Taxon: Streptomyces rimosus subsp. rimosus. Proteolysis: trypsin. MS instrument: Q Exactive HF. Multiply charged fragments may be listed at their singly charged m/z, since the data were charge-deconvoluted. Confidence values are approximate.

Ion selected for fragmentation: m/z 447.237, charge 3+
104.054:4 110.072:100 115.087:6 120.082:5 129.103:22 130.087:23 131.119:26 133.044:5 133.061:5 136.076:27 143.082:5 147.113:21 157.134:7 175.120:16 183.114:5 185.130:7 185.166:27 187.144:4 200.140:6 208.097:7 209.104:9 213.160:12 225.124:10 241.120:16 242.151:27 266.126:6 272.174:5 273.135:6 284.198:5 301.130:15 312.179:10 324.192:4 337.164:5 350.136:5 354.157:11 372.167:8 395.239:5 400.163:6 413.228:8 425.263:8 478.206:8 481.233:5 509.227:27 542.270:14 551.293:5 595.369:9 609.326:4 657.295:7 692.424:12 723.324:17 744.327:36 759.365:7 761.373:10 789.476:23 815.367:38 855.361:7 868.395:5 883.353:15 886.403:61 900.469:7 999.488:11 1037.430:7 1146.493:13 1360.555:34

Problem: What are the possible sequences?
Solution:
1. LQVIAASDEHTR (0.99)

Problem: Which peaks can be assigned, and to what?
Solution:
y1+	175.120
y3+	413.228
y4+	542.270
y5+	657.295
y6+	744.327
y7+	815.367
y8+	886.403
y9+	999.488
b2+	242.151
y8-H2O+	868.395
b2-NH3+	225.124
b3-NH3+	324.192
internal-VIA	284.198
immonium H	110.072

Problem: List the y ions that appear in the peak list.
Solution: y1, y3, y4, y5, y6, y7, y8 and y9.